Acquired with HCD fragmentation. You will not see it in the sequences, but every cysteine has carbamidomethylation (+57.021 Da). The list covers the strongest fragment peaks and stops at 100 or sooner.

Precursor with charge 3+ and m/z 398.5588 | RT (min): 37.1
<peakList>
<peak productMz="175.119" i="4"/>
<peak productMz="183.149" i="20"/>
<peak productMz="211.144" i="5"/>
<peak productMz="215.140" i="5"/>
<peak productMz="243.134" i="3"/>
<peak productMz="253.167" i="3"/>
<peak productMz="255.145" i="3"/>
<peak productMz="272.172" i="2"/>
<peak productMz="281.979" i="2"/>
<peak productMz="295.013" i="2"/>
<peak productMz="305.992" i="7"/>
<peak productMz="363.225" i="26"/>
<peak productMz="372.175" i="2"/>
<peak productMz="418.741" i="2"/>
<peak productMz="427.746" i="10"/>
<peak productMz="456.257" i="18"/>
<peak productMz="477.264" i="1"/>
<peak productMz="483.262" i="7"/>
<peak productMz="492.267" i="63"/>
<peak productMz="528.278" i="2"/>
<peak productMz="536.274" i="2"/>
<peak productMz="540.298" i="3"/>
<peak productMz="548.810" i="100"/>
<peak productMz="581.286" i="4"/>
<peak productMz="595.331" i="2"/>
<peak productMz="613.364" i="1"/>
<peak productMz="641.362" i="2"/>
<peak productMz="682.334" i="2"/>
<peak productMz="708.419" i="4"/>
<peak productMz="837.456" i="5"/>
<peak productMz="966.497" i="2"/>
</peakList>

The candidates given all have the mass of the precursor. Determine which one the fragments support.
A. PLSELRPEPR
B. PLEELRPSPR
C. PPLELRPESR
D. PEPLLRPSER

Which one? B, PLEELRPSPR.

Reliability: 99%
Peak annotations: y1 at 175.119 | a2 at 183.149 | b2 at 211.144 | int. LE-CO at 215.140 | int. LE at 243.134 | y2-NH3 at 255.145 | y2 at 272.172 | y6++ at 363.225 | int. LEE at 372.175 | y7-H2O++ at 418.741 | y7++ at 427.746 | y4 at 456.257 | y8-H2O++ at 483.262 | y8++ at 492.267 | int. EELR at 528.278 | y9-NH3++ at 540.298 | y9++ at 548.810 | y5-NH3 at 595.331 | y6-NH3 at 708.419 | y7-NH3 at 837.456 | y8-NH3 at 966.497